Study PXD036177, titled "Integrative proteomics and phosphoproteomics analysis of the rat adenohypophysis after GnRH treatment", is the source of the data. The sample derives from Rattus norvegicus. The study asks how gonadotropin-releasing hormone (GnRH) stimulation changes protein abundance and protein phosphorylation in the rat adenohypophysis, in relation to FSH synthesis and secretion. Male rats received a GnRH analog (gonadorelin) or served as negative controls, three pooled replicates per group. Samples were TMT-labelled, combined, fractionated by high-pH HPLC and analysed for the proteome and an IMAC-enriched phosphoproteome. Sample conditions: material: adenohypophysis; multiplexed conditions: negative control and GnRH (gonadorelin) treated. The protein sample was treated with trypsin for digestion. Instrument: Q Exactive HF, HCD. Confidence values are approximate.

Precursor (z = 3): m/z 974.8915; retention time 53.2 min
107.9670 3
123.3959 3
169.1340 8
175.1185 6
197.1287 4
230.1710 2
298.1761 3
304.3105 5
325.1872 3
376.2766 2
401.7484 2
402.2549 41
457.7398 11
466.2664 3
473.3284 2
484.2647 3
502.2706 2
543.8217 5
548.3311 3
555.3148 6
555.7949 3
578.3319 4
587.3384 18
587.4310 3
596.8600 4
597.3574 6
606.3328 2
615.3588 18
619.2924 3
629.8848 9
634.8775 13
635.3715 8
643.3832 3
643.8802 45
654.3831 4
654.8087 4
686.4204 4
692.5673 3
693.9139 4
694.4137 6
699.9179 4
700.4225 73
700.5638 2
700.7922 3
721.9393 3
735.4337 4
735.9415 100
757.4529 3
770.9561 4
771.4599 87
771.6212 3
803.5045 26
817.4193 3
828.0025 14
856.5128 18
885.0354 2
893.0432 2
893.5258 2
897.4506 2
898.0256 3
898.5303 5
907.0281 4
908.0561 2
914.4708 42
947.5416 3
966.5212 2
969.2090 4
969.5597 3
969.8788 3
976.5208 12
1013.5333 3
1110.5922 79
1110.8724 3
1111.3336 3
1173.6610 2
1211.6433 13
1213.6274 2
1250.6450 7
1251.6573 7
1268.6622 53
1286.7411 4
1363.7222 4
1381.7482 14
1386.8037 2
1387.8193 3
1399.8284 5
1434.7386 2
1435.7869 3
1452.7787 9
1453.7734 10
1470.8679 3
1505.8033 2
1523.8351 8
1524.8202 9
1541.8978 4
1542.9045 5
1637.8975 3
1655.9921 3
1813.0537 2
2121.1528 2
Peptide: [TMT6plex]-K[TMT6plex]TDPWSLLAALGTPVPSDLQAQR
Assignment confidence: very strong, 99%
Other contenders: none
Modifications: a TMT 6/10/11-plex tag on the N-terminus and a TMT 6/10/11-plex tag on K1
Elemental formula: C126[13C]8H218N32[15N]2O38
Theoretical neutral mass: 2921.6380 Da
Precursor mass error: +5.0 ppm
Explained intensity: 82%
Backbone bonds with an ion: 17 of 22
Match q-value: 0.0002
Fragment ions: 169.1340 (internal-PV-28), 175.1185 (y(1)), 197.1287 (internal-PV), 230.1710 (cleaved tag), 298.1761 (internal-TPV), 402.2549 (b(3)(2+)), 457.7398 (y(8)(2+)), 484.2647 (y(4)-18), 502.2706 (y(4)), 543.8217 (b(5)(2+)), 555.7949 (y(10)(2+)), 578.3319 (b(6)-18(2+)), 587.3384 (b(6)(2+)), 587.4310 (b(1)), 606.3328 (y(11)(2+)), 615.3588 (y(5)), 634.8775 (b(7)-18(2+)), 635.3715 (b(7)-17(2+)), 643.8802 (b(7)(2+)), 700.4225 (b(8)(2+)), 735.9415 (b(9)(2+)), 771.4599 (b(10)(2+)), 803.5045 (b(3)), 817.4193 (y(7)), 828.0025 (b(11)(2+)), 856.5128 (b(12)(2+)), 897.4506 (y(8)-17), 898.0256 (b(13)-18(2+)), 898.5303 (b(13)-17(2+)), 907.0281 (b(13)(2+)), 914.4708 (y(8)), 969.2090 (p-17(3+)), 1013.5333 (y(9)), 1110.5922 (y(10)), 1173.6610 (b(6)), 1211.6433 (y(11)), 1250.6450 (y(12)-18), 1251.6573 (y(12)-18+i), 1268.6622 (y(12)), 1286.7411 (b(7)), 1363.7222 (y(13)-18), 1381.7482 (y(13)), 1399.8284 (b(8)), 1452.7787 (y(14)), 1453.7734 (y(14)+i), 1470.8679 (b(9)), 1505.8033 (y(15)-18), 1523.8351 (y(15)), 1541.8978 (b(10)), 1542.9045 (b(10)+i), 1813.0537 (b(13))